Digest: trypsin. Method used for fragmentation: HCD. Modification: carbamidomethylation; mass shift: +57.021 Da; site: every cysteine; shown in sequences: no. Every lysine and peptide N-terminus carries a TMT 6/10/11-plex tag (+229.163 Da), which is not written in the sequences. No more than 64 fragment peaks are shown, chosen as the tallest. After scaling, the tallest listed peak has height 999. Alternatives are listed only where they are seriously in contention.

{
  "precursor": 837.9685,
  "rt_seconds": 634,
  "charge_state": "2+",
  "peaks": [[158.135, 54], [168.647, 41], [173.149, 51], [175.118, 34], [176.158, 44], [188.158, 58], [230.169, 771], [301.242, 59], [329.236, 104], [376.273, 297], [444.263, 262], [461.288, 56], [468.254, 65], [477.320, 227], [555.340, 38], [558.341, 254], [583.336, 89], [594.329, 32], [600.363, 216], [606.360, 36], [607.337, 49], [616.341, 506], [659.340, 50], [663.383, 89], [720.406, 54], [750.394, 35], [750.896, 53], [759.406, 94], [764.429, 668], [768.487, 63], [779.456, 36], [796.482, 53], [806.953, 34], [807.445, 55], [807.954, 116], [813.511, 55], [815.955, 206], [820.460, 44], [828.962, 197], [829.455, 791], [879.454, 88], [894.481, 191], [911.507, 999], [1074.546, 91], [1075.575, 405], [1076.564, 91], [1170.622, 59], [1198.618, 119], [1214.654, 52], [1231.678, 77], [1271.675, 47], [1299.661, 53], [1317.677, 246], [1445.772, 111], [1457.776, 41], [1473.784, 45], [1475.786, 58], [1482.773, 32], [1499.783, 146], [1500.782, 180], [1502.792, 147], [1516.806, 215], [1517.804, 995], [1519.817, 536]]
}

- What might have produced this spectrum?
  1) VDRPVDTGETK	99%

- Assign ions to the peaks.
  tag ion = 230.17 | a_1 = 301.24 | b_1 = 329.24 | y_1 = 376.27 | b_2 = 444.26 | internal-DRPV = 468.25 | y_2 = 477.32 | b_3-NH3 = 583.34 | b_3 = 600.36 | y_3 = 606.36 | y_9-H2O++ = 607.34 | y_9++ = 616.34 | y_4 = 663.38 | y_5 = 764.43 | a_5 = 768.49 | b_5-NH3 = 779.46 | b_5 = 796.48 | p-H2O++ = 828.96 | p-NH3++ = 829.46 | y_6 = 879.45 | b_6-NH3 = 894.48 | b_6 = 911.51 | y_8 = 1075.58 | a_9 = 1170.62 | b_9 = 1198.62 | y_9-NH3 = 1214.65 | y_9 = 1231.68 | a_10 = 1271.68 | b_10 = 1299.66

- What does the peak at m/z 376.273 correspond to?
  It is y_1 at m/z 376.273: the last residue (K), charge 1+.

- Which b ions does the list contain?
  b1, b2, b3, b5, b6, b9 and b10.

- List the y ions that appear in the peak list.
  y1, y2, y3, y4, y5, y6, y8 and y9.